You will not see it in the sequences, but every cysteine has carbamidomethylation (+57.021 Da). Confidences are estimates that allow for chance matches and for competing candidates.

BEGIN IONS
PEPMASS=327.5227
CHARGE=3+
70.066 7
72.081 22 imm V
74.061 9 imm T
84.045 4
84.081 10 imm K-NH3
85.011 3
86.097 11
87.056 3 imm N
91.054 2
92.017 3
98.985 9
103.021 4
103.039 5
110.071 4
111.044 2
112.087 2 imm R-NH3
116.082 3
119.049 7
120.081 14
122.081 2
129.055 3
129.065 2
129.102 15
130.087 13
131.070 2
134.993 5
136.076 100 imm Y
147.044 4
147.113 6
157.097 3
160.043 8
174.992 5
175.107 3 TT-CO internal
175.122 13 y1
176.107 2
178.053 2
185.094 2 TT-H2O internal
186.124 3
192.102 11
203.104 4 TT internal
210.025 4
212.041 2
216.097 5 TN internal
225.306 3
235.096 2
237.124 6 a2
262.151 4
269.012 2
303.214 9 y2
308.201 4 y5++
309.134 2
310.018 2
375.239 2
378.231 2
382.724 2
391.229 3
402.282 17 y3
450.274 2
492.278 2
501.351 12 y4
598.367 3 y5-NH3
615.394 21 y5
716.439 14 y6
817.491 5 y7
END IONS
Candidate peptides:
#1 YTTNVVKR (very high, 99%)
Modifications: none
Elemental formula: C43H73N13O13
Calculated monoisotopic mass: 979.5451 Da
Share of listed intensity explained: 57%
Bonds covered: 7 of 7
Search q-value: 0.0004
From protein: Tricalbin-2 (TCB2, P48231)
Location: 1109-1116
Neutral mass: 979.546 Da
Order taken from the database: none

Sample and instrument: The study's record names Chlamydomonas reinhardtii and Saccharomyces cerevisiae. Recorded for this sample: material: cell lysate; medium: full medium with 2% glucose; extract: GFP-Trap co-immunoprecipitation, on-bead tryptic digest. Proteins were cut into peptides with trypsin. MS/MS acquired on Q Exactive HF. The software merged each recognised isotope cluster into one peak at charge 1.